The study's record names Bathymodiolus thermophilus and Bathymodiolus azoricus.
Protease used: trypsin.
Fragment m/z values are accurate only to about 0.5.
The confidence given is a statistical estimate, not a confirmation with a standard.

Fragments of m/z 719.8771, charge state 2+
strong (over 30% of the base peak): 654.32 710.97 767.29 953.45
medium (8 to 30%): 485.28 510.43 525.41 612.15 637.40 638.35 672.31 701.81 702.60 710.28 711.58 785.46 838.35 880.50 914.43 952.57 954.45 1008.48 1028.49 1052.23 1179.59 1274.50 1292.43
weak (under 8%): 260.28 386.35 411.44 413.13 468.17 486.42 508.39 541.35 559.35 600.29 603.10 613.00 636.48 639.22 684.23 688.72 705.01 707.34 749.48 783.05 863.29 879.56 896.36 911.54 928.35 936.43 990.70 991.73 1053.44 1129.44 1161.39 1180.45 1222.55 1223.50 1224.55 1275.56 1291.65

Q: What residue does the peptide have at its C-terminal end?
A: K = lysine.

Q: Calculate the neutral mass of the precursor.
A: From (m/z − 1.00728) × 2 we get 1437.740 Da.

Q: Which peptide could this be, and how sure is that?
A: SETLQLLENTYK
How sure: almost certain, 99%
Other contenders: none close

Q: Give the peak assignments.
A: 413.13 -> b4-18 | 525.41 -> y4 | 541.35 -> b5-18 | 559.35 -> b5 | 612.15 -> y10^2 | 654.32 -> y5 | 672.31 -> b6 | 710.97 -> p-18^2 | 749.48 -> y6-18 | 767.29 -> y6 | 785.46 -> b7 | 880.50 -> y7 | 896.36 -> b8-18 | 914.43 -> b8 | 1008.48 -> y8 | 1028.49 -> b9 | 1129.44 -> b10 | 1222.55 -> y10 | 1274.50 -> b11-18

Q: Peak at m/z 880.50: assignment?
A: Ion: y7. m/z: 880.50. Corresponds to the last 7 residues (LLENTYK), charge 1+.

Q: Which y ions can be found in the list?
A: y4, y5, y6, y7, y8 and y10.